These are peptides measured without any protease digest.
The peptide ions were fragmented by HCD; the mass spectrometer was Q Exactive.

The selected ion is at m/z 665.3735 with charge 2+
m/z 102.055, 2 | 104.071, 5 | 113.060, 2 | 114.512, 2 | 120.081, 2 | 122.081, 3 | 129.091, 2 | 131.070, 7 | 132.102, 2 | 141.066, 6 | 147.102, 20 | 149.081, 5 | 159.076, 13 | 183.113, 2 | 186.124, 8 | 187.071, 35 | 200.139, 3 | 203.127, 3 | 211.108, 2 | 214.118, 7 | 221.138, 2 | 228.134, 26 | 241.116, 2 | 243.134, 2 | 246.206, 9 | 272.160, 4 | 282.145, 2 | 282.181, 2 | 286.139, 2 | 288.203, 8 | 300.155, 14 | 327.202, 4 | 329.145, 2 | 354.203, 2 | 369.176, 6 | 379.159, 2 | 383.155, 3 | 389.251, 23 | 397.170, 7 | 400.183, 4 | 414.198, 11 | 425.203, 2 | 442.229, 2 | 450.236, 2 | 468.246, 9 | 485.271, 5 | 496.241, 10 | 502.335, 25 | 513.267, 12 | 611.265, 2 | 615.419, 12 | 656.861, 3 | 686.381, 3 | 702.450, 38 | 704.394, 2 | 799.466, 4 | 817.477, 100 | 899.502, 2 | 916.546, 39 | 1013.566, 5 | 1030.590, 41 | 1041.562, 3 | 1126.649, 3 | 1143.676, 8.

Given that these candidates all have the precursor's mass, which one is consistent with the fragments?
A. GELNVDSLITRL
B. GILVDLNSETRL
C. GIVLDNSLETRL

GELNVDSLITRL (A). Matched b and y ions by option: 14 for A, 3 for B and 3 for C.

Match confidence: 0.99
What each peak is: 102.055 E immonium; 132.102 y1; 159.076 a2; 186.124 int NV-CO; 187.071 b2; 200.139 int LN-CO; 214.118 int NV; 228.134 int LN; 243.134 int EL; 272.160 a3; 282.145 b3-H2O; 288.203 y2; 300.155 b3; 327.202 int LNV; 329.145 int NVD; 389.251 y3; 397.170 b4-NH3; 414.198 b4; 442.229 int LNVD; 485.271 a5; 496.241 b5-NH3; 502.335 y4; 513.267 b5; 611.265 b6-NH3; 615.419 y5; 656.861 parent-NH3^2; 702.450 y6; 799.466 y7-H2O; 817.477 y7; 916.546 y8; 1013.566 y9-NH3; 1030.590 y9; 1126.649 y10-NH3; 1143.676 y10